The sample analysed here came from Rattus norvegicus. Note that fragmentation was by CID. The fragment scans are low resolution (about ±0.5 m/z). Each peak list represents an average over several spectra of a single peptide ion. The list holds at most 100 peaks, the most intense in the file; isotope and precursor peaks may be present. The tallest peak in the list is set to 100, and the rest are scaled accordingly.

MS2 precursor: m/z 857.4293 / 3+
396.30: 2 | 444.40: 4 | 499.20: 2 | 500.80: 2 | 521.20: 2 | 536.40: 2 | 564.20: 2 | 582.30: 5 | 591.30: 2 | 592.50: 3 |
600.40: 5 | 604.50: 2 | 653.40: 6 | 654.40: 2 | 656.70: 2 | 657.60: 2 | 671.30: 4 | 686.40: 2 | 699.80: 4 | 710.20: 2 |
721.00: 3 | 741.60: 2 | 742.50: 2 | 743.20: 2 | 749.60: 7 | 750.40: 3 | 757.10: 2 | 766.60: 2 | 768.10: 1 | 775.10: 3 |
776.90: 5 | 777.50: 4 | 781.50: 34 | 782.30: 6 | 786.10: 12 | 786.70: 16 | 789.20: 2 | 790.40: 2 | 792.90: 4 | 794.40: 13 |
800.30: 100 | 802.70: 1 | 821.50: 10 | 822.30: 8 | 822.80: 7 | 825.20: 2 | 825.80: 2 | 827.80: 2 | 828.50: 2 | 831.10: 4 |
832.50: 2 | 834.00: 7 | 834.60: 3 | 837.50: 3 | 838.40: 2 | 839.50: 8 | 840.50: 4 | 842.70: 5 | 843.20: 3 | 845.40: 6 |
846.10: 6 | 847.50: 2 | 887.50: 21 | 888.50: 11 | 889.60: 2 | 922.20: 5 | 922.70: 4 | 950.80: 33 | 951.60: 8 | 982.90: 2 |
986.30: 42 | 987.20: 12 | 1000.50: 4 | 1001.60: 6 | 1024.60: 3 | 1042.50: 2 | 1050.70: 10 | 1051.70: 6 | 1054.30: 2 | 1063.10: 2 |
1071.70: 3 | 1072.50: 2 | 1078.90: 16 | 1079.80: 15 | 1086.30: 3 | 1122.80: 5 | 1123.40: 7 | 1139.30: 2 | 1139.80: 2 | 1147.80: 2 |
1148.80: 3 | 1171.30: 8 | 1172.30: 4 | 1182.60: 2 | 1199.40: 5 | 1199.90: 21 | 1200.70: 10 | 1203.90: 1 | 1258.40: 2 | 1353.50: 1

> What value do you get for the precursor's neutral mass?
First m/z − 1.00728, then × 3: 2569.266 Da.

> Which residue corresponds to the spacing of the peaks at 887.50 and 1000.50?
The interval measures 113.00 and matches leucine or isoleucine (L/I), residue mass 113.08.

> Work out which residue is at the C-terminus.
Lysine (K).

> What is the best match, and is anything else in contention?
ATGPSGEAGEQSWIQALPSVAKEEK (prob. 0.99)

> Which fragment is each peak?
582.30: b7-H2O, 671.30: b8, 781.50: y22+++, 786.10: b16++, 794.40: y23-H2O+++ or y23-NH3+++, 800.30: y23+++, 887.50: y8, 888.50: y8 isotope, 922.20: y16++, 950.80: y17++, 986.30: y18++, 1000.50: y9, 1050.70: y19++, 1071.70: y10, 1078.90: y20++, 1122.80: y21++, 1171.30: y22++, 1199.90: y23++ or y11, 1258.40: b13

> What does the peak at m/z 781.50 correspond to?
The peak at m/z 781.50 is assigned to y22+++, which represents the last 22 residues (PSGEAGEQSWIQALPSVAKEEK), charge 3+.

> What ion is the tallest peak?
That's y23+++ at m/z 800.30, in other words the last 23 residues (GPSGEAGEQSWIQALPSVAKEEK), charge 3+.

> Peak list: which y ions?
y8, y9, y10, y16, y17, y18, y19, y20, y21, y22 and y23.

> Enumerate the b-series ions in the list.
b8, b13 and b16.